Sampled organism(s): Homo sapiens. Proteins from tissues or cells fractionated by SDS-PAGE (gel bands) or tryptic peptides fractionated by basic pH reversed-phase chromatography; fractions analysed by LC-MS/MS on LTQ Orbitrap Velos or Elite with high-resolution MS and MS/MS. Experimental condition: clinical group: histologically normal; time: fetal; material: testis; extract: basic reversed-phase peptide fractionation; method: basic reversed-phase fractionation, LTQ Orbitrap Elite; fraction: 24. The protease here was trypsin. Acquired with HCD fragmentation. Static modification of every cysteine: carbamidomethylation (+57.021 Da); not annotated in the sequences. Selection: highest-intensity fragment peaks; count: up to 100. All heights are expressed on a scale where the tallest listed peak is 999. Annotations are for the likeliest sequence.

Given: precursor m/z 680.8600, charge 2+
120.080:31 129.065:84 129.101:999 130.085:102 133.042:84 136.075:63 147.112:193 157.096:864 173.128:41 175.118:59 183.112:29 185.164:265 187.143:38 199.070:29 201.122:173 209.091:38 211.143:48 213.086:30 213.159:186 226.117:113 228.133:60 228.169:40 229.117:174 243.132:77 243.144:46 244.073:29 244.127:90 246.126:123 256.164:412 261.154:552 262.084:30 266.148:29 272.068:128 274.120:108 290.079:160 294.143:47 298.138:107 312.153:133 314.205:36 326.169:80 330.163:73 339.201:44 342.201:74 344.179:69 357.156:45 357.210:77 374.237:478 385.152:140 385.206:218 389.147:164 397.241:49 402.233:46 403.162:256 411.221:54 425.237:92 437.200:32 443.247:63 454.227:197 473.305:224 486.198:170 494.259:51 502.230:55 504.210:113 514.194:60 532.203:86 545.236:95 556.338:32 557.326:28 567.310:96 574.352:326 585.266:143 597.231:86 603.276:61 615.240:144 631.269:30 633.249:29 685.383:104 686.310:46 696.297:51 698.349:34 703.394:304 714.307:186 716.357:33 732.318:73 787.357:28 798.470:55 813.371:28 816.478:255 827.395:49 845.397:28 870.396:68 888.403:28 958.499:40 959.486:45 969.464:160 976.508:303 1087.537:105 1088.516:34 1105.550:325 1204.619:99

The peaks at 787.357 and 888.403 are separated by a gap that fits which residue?
A residue mass of 101.048, that of threonine (T), matches the observed gap of 101.046.

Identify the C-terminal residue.
That is lysine (K).

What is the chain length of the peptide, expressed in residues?
Peptide length = 11 residues.

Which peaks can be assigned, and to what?
m/z 147.112: y1
m/z 261.154: y2
m/z 374.237: y3
m/z 473.305: y4
m/z 574.352: y5
m/z 703.394: y6
m/z 816.478: y7
m/z 976.508: y8
m/z 1105.550: y9
m/z 1204.619: y10
m/z 157.096: b1
m/z 256.164: b2
m/z 385.206: b3
m/z 545.236: b4
m/z 787.357: b6
m/z 888.403: b7
m/z 130.085: y1-17
m/z 243.144: y2-18
m/z 244.127: y2-17
m/z 556.338: y5-18
m/z 557.326: y5-17
m/z 685.383: y6-18
m/z 798.470: y7-18
m/z 958.499: y8-18
m/z 959.486: y8-17
m/z 1087.537: y9-18
m/z 1088.516: y9-17
m/z 870.396: b7-18
m/z 969.464: b8-18
m/z 129.101: a1
m/z 228.169: a2
m/z 357.210: a3
m/z 173.128: int(TV-28)
m/z 183.112: int(TV-18)
m/z 185.164: int(VL-28)
m/z 201.122: int(TV)
m/z 213.159: int(VL)
m/z 228.133: int(LN)
m/z 229.117: int(VE)
m/z 243.132: int(LE)
m/z 246.126: int(CL-28)
m/z 262.084: int(EC-28)
m/z 272.068: int(EC-18)
m/z 274.120: int(CL)
m/z 290.079: int(EC)
m/z 312.153: int(ETV-18)
m/z 314.205: int(TVL)
m/z 326.169: int(LET-18)
m/z 330.163: int(ETV)
m/z 344.179: int(LET)
m/z 385.152: int(ECL-18)
m/z 389.147: int(VEC)
m/z 403.162: int(ECL)
m/z 443.247: int(LETV)
m/z 502.230: int(VECL)
m/z 504.210: int(CLET)
m/z 532.203: int(ECLE)
m/z 133.042: Imm-C(cam)

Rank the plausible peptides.
[Carbamyl]-LVECLETVLNK, 99%

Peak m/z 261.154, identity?
Ion: y2. m/z: 261.154. Corresponds to the last 2 residues (NK), charge 1+.

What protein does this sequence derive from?
AP-2 complex subunit alpha-1 (AP2A1, O95782), residues 280 to 290.

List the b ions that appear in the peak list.
b1, b2, b3, b4, b6 and b7.